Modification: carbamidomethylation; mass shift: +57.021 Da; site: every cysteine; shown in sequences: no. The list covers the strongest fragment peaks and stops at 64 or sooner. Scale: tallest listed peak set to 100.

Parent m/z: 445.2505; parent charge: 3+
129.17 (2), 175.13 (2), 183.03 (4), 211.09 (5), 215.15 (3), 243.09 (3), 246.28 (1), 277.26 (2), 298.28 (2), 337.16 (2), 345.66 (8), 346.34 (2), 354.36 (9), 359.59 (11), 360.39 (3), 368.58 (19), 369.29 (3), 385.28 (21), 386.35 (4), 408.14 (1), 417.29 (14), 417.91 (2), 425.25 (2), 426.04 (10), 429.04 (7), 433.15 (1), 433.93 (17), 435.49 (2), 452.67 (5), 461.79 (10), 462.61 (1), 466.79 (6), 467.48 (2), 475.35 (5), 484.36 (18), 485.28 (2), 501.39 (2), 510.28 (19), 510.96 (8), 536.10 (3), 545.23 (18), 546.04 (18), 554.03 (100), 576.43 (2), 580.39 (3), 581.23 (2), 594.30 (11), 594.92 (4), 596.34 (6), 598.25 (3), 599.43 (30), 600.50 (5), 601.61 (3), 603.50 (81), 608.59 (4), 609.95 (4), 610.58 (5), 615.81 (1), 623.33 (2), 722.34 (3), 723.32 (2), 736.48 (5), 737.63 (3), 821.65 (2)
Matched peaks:
| m/z | ion |
|---|---|
| 385.28 | y3 |
| 484.36 | y4 |
| 599.43 | y5 |
| 736.48 | y6 |
| 461.79 | y7 2+ |
| 510.28 | y8 2+ |
| 554.03 | y9 2+ |
| 603.50 | y10 2+ |
| 598.25 | b5 |
| 426.04 | b7 2+ |
| 475.35 | b8 2+ |
| 594.30 | y10-H2O 2+ |
| 368.58 | b6 2+ or y6 2+ |
| 545.23 | y9-H2O 2+ or y9-NH3 2+ |
| 386.35 | y3 iso1 |
| 485.28 | y4 iso1 |
| 600.50 | y5 iso1 |
| 737.63 | y6 iso1 |
Peptide: KVSPWHDVPLR
Assignment confidence: firm, 99%
Theoretical neutral mass: 1332.7303 Da | Precursor mass error: -0.4 ppm | Matched intensity: 65% | Neutral mass: 1332.730 Da

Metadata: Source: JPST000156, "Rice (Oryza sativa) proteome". The material is from Oryza sativa. The sample: material: undifferentiated cultured cells; extract: tryptic digest. The protease here was trypsin. Acquisition instrument: LTQ Orbitrap. Fragment masses are of low resolution, good to about 0.5 m/z.